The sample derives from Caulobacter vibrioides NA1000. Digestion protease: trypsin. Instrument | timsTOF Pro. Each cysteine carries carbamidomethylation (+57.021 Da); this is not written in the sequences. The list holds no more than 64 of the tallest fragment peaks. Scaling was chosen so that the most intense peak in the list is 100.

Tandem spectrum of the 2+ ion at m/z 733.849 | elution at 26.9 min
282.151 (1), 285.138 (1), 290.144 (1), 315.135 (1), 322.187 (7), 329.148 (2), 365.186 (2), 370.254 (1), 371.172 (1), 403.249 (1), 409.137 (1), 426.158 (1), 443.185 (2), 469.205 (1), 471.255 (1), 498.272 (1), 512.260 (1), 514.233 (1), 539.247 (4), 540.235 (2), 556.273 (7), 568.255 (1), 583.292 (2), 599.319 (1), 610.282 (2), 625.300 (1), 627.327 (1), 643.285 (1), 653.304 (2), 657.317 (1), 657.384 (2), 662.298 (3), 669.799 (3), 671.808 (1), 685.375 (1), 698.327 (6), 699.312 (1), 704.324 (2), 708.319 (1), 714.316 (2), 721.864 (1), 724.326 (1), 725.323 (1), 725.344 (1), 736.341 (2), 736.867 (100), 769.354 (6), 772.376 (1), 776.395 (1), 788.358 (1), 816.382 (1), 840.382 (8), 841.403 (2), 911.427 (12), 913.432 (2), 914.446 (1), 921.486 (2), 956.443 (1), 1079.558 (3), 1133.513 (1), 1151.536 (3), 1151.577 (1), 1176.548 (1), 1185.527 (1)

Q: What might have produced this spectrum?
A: AQENLAAADAFM[+15.9949]AK
Estimated confidence: 99%

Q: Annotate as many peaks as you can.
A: y3 at 365.186 | y4 at 512.260 | y5 at 583.292 | y6 at 698.327 | y7 at 769.354 | y8 at 840.382 | y9 at 911.427 | b3 at 329.148 | b4 at 443.185 | b5 at 556.273 | y8-64 at 776.395 | y12-18^2 at 625.300 | b4-17 at 426.158 | b5-17 at 539.247 | b6-17 at 610.282 | precursor-17^2 at 725.344

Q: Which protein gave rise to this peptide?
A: Peptidyl-prolyl cis-trans isomerase (CCNA_03751, A0A0H3CFU0), residues 31 to 44.

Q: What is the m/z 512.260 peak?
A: At m/z 512.260: y4, corresponding to the last 4 residues (FMAK), charge 1+.

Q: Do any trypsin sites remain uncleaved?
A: No, none.